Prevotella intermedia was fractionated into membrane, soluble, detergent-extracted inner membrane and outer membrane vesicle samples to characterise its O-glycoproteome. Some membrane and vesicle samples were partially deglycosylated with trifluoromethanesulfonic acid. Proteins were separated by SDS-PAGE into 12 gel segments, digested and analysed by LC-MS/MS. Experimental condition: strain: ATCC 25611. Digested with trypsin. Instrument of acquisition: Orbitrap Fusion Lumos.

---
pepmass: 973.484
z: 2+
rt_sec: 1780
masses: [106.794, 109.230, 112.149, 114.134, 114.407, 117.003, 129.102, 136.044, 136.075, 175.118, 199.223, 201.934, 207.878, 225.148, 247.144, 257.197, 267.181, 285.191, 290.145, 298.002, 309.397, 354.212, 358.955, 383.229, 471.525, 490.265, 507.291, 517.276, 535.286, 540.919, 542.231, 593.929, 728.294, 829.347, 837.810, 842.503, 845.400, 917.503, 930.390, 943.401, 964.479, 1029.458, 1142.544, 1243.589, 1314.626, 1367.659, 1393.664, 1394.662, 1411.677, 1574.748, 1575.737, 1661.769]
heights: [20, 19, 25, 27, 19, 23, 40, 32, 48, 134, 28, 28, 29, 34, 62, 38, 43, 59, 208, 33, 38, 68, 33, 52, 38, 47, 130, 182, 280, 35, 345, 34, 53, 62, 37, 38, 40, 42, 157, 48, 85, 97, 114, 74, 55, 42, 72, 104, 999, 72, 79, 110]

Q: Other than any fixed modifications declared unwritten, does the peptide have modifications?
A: Negative.

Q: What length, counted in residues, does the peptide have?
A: Residue count: 18.

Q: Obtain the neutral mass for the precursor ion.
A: The calculation (m/z − 1.00728) × 2 returns 1944.953 Da.

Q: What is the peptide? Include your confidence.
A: KGVSYPATLVTTADHDDR, 0.99

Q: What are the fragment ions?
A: 136.08: imm(Y), 175.12: y1, 257.20: a3, 267.18: b3-H2O, 285.19: b3, 290.15: y2, 354.21: b4-H2O, 383.23: int PATL, 507.29: a5, 517.28: b5-H2O, 535.29: b5, 542.23: y4, 728.29: y6, 829.35: y7, 917.50: b9, 930.39: y8, 964.48: p-H2O++, 1029.46: y9, 1142.54: y10, 1243.59: y11, 1314.63: y12, 1393.66: y13-H2O, 1394.66: y13-NH3, 1411.68: y13, 1574.75: y14, 1661.77: y15

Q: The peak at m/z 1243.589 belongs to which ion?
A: That's y11 at m/z 1243.589, in other words the last 11 residues (TLVTTADHDDR), charge 1+.